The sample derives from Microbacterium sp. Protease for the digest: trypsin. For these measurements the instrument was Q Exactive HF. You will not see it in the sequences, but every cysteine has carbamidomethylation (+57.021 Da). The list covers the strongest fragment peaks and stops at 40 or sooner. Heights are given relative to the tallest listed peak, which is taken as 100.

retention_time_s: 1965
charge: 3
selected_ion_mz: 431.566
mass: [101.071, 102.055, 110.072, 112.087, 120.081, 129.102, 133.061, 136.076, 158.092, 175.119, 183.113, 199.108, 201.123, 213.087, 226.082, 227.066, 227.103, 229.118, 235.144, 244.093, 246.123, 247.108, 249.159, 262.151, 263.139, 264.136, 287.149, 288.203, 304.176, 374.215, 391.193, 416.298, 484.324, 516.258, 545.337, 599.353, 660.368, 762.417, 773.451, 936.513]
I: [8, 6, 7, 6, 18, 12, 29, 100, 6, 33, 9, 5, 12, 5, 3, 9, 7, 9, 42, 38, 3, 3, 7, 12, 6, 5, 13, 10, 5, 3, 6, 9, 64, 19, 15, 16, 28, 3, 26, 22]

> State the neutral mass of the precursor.
1291.676 Da, from (m/z − 1.00728) × 3.

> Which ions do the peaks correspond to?
101.071 -> immonium Q; 102.055 -> immonium E; 112.087 -> immonium R-NH3; 136.076 -> immonium Y; 158.092 -> y1-NH3; 175.119 -> y1; 201.123 -> a2; 229.118 -> b2; 244.093 -> DQ internal; 288.203 -> y2; 416.298 -> y3; 545.337 -> y4; 660.368 -> y5; 773.451 -> y6; 936.513 -> y7

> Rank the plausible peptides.
IDQYLDEKLR
How sure: 99%

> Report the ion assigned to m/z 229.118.
That's b2 at m/z 229.118, in other words the first 2 residues (ID), charge 1+.

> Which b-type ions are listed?
b2.

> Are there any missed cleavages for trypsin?
1, after K8.